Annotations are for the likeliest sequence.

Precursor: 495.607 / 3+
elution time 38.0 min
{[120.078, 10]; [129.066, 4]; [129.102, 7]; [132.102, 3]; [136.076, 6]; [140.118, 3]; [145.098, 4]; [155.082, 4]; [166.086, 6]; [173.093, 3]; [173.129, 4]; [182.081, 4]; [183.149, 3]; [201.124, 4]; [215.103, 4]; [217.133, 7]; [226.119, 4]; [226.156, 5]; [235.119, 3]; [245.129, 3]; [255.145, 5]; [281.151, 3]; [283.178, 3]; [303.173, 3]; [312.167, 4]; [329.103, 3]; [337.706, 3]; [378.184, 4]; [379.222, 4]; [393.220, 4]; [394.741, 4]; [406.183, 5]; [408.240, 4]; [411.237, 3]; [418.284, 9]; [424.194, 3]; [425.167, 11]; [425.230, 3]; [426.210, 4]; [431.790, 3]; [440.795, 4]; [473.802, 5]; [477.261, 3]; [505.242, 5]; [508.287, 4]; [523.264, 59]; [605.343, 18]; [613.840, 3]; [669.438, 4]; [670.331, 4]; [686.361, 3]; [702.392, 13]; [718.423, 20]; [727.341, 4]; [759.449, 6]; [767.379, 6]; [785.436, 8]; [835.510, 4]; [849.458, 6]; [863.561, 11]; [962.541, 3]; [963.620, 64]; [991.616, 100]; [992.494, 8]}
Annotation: 120.078 -> imm. F, 183.149 -> a2, 226.119 -> internal PGA, 255.145 -> y2, 283.178 -> internal GPK, 312.167 -> y3, 406.183 -> internal PNGH, 408.240 -> b9++, 426.210 -> y4, 523.264 -> y5, 670.331 -> y6, 686.361 -> y14++, 718.423 -> b8, 767.379 -> y7, 962.541 -> b10, 992.494 -> y10
Putative peptide: LPGPKPGAPFPNGHV, probability 0.99
Elemental formula: C70H105N19O17
Share of listed intensity explained: 27%
Backbone bonds with an ion: 8 of 14
From protein: Solute carrier family 45 member 3 (SLC45A3, Q96JT2)
Residues: 432-446
Taxon: Homo sapiens

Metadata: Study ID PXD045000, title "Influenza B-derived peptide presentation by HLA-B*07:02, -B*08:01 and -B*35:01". The sample material stems from Homo sapiens. Conditions of this sample: strain: C1R.B*35:01; material: B-lymphoblastoid cells; genotype: transfected with HLA-B*35:01; treatment: uninfected; extract: HLA class I peptides immunopurified with W6/32 antibody; fraction: pool 7. No protease step here; the peptides were measured undigested. The instrument was Q Exactive.